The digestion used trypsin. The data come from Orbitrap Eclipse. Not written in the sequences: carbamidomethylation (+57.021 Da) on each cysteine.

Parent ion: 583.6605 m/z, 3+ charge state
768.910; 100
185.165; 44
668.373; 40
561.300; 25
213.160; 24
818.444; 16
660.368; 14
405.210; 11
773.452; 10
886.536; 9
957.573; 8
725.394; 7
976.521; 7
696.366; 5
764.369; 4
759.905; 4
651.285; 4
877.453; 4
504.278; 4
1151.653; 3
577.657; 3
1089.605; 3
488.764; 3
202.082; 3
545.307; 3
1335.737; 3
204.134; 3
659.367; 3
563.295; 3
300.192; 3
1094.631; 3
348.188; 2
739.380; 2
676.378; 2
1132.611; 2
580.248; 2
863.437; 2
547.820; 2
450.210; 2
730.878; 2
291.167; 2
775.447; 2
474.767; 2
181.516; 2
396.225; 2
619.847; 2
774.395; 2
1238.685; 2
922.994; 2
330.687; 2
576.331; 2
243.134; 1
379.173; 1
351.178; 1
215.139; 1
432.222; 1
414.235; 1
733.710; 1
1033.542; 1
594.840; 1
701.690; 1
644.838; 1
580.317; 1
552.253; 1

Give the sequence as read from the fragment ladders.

Charge 3+ and m/z 583.6605 put the neutral mass of the precursor at 1747.960 Da.

y ions read from the C-terminal end; the starting point is water plus a proton (19.018):
y2 204.134: +185.116 = possibly G + K (order not shown)
y3 291.167: +87.033 = S
y4 348.188: +57.021 = G
y5 405.210: +57.022 = G
y6 504.278: +99.068 = V
y7 561.300: +57.022 = G
y8 660.368: +99.068 = V
y9 773.452: +113.084 = L/I
y10 886.536: +113.084 = L/I
y11 957.573: +71.037 = A
y12 1094.631: +137.058 = H
y13 1151.653: +57.022 = G
y14 1238.685: +87.032 = S
y15 1335.737: +97.052 = P
Mass difference, last y ion to MH+: 413.23 = a gap, left open

b series (read from the N-terminus; start 1.007, a proton):
b2 213.160: +212.153 = possibly L/I + V (order not shown)
b3 300.192: +87.032 = S
b4 414.235: +114.043 = N
b(n) 863.437: +449.202 = a gap, left open
b(n) 976.521: +113.084 = L/I
b(n) 1089.605: +113.084 = L/I

So far the sequence reads [212.153 Da]SNPSGHALLVGVGGS[185.116 Da], with masses in place of the unread parts. L = Leu or Ile.

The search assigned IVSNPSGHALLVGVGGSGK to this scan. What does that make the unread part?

IV weighs 212.152, for the gap of 212.153.
GK weighs 185.116, for the gap of 185.116.
The whole peptide comes to 1747.958 Da, against 1747.960 measured.

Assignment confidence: almost certain
Labelled peaks:
768.910  y17++
185.165  a2
668.373  y15++
561.300  y7
213.160  b2
818.444  y18++
660.368  y8
405.210  y5
773.452  y9
886.536  y10
957.573  y11
725.394  y16++
976.521  b10
759.905  y17-H2O++
504.278  y6
1151.653  y13
577.657  prec-H2O+++
1089.605  b11
488.764  b10++
202.082  int. SN
545.307  b11++
1335.737  y15
204.134  y2
659.367  y15-H2O++
563.295  int. PSGHAL
300.192  b3
1094.631  y12
348.188  y4
863.437  b9
547.820  y12++
450.210  int. PSGHA
291.167  y3
396.225  b4-H2O
619.847  y14++
774.395  b8-H2O
1238.685  y14
330.687  y8++
576.331  y13++
379.173  int. PSGH
432.222  b9++
414.235  b4
594.840  b12++